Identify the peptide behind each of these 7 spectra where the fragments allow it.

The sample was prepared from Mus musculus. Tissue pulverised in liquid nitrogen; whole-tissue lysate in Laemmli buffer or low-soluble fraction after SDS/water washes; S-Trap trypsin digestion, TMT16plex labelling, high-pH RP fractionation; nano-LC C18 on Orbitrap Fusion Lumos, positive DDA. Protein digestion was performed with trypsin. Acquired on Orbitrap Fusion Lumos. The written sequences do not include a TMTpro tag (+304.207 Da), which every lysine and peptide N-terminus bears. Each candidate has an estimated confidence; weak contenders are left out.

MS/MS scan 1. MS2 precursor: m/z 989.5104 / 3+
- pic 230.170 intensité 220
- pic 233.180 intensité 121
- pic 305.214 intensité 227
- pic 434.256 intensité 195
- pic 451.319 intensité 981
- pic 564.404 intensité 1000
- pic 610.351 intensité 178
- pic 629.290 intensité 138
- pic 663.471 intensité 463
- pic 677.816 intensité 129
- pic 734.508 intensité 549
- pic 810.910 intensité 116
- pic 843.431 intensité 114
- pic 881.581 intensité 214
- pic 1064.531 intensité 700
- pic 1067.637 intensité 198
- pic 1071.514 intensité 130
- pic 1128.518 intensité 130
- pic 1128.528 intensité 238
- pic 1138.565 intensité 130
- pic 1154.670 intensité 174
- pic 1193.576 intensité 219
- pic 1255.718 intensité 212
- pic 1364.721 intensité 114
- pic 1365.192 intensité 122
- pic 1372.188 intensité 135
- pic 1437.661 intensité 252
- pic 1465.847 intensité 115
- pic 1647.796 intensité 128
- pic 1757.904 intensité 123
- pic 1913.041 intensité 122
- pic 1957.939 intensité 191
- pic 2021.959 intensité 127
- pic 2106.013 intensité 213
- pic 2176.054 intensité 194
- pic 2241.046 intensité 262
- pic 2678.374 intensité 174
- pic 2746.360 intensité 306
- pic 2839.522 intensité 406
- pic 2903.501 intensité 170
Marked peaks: no ion series assigned
Best match: no peptide assigned

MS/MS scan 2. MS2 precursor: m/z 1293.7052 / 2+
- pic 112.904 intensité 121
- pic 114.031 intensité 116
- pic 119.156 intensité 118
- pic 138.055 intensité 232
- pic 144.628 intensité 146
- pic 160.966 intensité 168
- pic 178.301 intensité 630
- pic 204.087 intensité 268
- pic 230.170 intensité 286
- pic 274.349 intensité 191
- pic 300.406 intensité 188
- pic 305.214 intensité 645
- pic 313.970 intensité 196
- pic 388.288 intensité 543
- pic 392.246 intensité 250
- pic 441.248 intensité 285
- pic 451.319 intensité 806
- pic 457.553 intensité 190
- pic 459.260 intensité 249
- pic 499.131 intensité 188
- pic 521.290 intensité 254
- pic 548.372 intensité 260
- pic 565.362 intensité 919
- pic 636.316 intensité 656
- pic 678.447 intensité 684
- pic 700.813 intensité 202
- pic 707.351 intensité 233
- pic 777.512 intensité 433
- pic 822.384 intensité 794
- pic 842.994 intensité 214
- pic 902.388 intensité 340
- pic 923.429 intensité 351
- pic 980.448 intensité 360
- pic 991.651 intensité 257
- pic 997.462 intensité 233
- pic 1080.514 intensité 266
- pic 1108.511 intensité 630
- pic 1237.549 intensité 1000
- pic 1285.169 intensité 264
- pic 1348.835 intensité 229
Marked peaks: no ion series assigned
Best match: no peptide assigned

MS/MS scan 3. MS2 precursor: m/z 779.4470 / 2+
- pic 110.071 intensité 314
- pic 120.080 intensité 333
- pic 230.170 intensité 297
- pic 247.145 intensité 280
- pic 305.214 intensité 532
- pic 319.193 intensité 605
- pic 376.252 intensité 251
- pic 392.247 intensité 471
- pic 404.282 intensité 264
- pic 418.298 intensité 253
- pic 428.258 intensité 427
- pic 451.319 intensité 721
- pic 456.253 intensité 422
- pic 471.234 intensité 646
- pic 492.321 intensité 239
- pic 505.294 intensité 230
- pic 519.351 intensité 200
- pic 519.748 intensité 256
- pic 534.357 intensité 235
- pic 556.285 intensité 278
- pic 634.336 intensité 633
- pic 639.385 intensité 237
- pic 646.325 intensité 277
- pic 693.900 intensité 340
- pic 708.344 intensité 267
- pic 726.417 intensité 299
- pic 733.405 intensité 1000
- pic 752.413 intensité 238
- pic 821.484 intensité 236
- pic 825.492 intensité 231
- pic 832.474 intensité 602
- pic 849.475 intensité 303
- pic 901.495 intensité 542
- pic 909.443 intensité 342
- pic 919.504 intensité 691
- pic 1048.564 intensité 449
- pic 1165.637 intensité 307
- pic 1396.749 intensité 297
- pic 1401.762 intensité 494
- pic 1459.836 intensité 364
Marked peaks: no ion series assigned
Best match: unassigned

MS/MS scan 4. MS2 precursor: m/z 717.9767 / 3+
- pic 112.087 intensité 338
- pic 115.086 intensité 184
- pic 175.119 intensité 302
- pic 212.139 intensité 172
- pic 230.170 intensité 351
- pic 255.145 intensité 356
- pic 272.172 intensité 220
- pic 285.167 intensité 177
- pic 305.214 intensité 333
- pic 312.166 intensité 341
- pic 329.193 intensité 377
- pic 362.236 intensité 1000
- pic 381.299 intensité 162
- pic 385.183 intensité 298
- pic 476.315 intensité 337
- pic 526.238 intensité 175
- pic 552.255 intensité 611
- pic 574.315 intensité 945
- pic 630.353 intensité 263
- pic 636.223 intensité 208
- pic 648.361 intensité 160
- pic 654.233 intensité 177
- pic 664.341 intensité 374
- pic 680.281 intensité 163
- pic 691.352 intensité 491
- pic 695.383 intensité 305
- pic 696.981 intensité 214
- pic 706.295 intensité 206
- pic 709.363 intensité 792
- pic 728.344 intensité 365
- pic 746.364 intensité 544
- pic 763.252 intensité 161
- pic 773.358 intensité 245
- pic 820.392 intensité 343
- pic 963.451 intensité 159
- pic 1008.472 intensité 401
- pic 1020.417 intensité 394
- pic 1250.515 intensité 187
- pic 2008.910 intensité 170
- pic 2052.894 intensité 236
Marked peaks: no ion series assigned
Best match: no peptide assigned

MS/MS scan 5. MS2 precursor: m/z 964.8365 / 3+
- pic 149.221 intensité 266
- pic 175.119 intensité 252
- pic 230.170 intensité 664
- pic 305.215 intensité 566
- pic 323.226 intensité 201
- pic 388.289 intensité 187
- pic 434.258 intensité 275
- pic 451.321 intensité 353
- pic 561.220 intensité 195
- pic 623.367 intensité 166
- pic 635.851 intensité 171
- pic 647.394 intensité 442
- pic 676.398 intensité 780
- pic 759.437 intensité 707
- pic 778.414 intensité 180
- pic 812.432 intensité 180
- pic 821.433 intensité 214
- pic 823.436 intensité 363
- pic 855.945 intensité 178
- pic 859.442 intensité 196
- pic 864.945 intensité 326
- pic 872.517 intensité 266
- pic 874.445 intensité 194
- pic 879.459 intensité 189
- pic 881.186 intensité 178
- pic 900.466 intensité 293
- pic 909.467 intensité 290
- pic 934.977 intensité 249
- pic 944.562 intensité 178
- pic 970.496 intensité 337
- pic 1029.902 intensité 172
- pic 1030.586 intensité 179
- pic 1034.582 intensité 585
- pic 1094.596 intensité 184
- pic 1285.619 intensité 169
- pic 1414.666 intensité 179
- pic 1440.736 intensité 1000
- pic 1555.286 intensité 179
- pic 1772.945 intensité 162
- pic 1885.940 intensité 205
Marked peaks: no ion series assigned
Best match: no reliable match

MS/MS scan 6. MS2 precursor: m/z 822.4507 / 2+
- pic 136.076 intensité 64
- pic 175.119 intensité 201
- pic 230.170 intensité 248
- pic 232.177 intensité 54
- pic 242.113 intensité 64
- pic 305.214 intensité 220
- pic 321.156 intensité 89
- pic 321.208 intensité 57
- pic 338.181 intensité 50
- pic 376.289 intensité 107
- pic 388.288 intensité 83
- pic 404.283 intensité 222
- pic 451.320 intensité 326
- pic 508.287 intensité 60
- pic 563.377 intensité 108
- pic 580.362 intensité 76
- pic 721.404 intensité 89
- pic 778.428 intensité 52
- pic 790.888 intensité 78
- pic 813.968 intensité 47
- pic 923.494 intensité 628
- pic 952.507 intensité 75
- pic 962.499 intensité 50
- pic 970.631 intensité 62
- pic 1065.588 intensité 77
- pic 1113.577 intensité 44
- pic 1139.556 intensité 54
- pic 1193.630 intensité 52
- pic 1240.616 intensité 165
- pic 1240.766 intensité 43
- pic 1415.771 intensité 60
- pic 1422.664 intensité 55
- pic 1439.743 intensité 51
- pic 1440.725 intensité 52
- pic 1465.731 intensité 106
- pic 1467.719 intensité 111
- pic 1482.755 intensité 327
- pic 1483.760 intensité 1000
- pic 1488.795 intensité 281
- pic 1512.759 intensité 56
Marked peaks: 136.076 Y immonium, 175.119 y1, 305.214 whole tag, 321.156 y2-NH3, 338.181 y2, 376.289 a1, 404.283 b1, 721.404 b4, 778.428 b5, 923.494 y8, 1193.630 b9, 1240.616 y11
Best match: VTTDGSTLNIYR
Estimated probability: 0.95
Theoretical neutral mass: 1642.8851 Da
Precursor error: +1.1 ppm
Intensity explained: 34%
Protein match: Hemicentin-1 (Hmcn1, D3YXG0)
Taxon: Mus musculus

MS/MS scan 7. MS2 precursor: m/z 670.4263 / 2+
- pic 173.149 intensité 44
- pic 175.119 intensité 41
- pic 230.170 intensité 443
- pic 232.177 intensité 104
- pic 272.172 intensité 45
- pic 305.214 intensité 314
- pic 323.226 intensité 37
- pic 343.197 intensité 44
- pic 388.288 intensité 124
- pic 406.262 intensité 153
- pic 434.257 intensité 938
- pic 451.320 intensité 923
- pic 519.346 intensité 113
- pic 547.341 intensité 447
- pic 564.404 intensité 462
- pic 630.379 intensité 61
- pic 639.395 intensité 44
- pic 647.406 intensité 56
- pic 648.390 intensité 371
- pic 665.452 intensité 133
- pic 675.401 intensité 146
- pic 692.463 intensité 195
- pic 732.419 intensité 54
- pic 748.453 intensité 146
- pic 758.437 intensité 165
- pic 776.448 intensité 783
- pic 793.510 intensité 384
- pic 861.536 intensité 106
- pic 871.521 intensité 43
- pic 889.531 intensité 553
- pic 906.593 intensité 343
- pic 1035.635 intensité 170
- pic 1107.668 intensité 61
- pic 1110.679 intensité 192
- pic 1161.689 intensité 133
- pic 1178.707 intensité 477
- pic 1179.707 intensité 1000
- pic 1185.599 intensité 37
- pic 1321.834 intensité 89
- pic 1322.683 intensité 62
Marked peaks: 305.214 whole tag, 343.197 internal-LTAG, 406.262 a1, 434.257 b1, 451.320 y1, 519.346 a2, 547.341 b2, 564.404 y2, 630.379 b3-H2O, 648.390 b3, 692.463 y4, 748.453 a5, 758.437 b5-H2O, 776.448 b5, 793.510 y5, 861.536 a6, 871.521 b6-H2O, 889.531 b6, 906.593 y6
Best match: ELTAGLK
Estimated probability: 0.20
Other possibilities: ETLAGLK 0.10